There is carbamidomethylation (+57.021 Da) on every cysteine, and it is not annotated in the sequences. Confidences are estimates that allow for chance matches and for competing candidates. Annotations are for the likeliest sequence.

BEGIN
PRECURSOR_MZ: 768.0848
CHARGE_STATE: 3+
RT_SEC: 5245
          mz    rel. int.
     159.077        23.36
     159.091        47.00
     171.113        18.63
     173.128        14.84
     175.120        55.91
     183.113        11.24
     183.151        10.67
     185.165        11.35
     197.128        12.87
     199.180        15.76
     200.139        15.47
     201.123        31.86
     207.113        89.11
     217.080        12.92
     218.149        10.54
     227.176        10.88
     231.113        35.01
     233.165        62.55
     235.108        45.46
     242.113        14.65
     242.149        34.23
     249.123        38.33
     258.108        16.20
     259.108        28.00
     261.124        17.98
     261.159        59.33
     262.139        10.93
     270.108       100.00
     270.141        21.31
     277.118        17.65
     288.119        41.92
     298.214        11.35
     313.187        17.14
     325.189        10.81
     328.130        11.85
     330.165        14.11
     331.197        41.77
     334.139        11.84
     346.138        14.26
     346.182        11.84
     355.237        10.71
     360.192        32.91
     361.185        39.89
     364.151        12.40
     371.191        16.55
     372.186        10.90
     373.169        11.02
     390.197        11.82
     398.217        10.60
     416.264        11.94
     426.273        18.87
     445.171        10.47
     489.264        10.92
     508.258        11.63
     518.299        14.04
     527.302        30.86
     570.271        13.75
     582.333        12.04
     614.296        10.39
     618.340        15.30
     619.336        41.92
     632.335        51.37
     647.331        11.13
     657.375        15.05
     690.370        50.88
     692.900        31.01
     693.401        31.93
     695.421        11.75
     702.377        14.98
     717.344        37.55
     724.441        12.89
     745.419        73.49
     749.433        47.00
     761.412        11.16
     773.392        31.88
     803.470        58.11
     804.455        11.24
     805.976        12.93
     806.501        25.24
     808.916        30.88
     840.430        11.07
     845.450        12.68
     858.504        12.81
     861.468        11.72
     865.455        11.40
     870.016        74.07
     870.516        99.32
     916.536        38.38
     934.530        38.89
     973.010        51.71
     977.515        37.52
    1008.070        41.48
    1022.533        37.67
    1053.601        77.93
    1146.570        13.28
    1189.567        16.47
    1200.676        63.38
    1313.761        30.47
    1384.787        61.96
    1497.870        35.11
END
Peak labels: 159.077: b2; 242.149: internal-GAI; 258.108: internal-EGA; 262.139: y2; 270.108: b3-H2O; 288.119: b3; 298.214: internal-AII; 334.139: internal-FEG; 371.191: internal-EGAI; 372.186: y3-H2O; 373.169: y3-NH3; 390.197: y3; 398.217: internal-LFH; 518.299: y4; 527.302: y9^2; 619.336: y5; 657.375: y11^2; 690.370: y6; 692.900: y12^2; 693.401: y12^2+i; 749.433: y13^2; 803.470: y7; 805.976: y14^2; 870.016: y16^2; 870.516: y16^2+i; 916.536: y8; 934.530: y17^2; 1008.070: y18^2; 1053.601: y9; 1200.676: y10; 1313.761: y11; 1384.787: y12; 1497.870: y13
Suggested sequence: GTEFEGAIIALFHLLATKQDK
Confidence in the match: 99%
Modifications: none
Chemical formula: C106H168N26O31
Precursor error: -1.9 ppm
Cleavages seen: 17 of 20
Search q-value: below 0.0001
Taxon: Dreissena polymorpha
Order taken from the database: G1-T2, G6-A7, D20-K21

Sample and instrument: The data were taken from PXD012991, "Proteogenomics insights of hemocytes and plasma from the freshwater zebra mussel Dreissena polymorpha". The sample derives from Dreissena polymorpha. Protein digestion was performed with trypsin. These spectra were measured on Q Exactive.